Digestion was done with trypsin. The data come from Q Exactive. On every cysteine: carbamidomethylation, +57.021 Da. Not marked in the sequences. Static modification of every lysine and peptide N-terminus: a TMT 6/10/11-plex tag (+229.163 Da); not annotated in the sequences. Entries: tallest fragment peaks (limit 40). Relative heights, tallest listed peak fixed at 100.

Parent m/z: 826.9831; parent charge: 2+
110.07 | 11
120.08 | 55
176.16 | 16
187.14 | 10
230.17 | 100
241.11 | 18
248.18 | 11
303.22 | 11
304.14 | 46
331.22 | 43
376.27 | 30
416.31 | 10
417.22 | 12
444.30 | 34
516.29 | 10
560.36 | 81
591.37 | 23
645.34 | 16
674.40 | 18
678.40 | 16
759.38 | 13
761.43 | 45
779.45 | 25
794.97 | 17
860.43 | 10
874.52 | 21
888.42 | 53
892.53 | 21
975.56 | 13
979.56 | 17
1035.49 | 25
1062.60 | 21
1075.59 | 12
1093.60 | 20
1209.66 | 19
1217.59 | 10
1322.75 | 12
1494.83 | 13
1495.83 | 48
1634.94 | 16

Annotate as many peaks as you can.
376.27: y(1)+ +K | 560.36: y(3)+ +PS | 674.40: y(4)+ +N | 761.43: y(5)+ +S | 874.52: y(6)+ +I | 975.56: y(7)+ +T | 1062.60: y(8)+ +S | 1209.66: y(9)+ +F | 1322.75: y(10)+ +L | 331.22: b(1)+ +T | 444.30: b(2)+ +L | 591.37: b(3)+ +F | 678.40: b(4)+ +S | 779.45: b(5)+ +T | 892.53: b(6)+ +I | 979.56: b(7)+ +S | 1093.60: b(8)+ +N | 1075.59: b(8)-H2O+ | 303.22: a(1)+ | 416.31: a(2)+ | 120.08: immonium F | 230.17: cleaved tag

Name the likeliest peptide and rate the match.
* TLFSTISNPSK | confident, 99%

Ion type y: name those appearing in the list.
y1, y3, y4, y5, y6, y7, y8, y9 and y10.